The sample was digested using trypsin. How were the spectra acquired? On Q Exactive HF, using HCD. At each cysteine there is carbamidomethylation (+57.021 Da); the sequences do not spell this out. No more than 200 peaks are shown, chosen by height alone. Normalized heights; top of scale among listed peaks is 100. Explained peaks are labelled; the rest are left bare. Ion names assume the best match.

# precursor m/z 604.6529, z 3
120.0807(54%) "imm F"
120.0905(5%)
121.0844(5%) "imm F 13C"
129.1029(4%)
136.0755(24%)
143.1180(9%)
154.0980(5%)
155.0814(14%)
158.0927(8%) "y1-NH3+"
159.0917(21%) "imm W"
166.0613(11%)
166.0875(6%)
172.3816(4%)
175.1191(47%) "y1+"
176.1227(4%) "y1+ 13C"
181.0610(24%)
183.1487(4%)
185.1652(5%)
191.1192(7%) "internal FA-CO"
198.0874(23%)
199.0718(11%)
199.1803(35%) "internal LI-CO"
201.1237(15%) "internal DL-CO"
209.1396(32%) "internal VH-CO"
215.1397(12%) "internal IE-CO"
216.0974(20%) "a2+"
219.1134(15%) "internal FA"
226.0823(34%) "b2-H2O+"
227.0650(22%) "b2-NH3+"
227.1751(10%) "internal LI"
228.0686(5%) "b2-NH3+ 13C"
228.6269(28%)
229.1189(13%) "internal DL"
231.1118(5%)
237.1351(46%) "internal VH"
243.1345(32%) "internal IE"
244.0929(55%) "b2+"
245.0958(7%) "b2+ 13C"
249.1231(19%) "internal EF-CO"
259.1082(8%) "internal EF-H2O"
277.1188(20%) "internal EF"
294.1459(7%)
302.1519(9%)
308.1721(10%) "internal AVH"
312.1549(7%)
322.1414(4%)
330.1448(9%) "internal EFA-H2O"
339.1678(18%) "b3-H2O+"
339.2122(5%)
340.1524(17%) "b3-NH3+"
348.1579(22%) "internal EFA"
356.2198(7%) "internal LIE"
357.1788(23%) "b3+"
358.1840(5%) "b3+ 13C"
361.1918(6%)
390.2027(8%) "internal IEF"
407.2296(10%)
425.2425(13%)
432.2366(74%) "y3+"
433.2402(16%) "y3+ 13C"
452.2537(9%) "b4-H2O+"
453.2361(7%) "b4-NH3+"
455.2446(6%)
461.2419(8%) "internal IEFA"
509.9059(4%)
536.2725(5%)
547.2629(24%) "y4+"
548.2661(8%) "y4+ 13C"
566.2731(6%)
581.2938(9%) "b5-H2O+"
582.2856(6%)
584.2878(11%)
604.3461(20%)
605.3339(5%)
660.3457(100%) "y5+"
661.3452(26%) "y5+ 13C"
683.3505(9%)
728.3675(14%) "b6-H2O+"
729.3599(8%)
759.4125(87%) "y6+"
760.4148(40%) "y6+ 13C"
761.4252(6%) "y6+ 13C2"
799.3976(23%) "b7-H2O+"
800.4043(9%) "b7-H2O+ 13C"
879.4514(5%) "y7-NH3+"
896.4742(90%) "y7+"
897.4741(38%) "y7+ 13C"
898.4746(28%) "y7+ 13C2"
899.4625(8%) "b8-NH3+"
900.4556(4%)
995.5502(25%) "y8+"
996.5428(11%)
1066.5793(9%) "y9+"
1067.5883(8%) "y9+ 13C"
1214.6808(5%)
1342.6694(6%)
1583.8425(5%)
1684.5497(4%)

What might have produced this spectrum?
QDLIEFAVHVLDAWR
Confidence in the match: very strong, 99%

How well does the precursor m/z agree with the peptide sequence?
Referenced to the computed m/z of 604.6528, the error is +0.1 ppm.

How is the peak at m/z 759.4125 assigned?
m/z 759.4125 is assigned as y6+, that is, the last 6 residues (VLDAWR), charge 1+.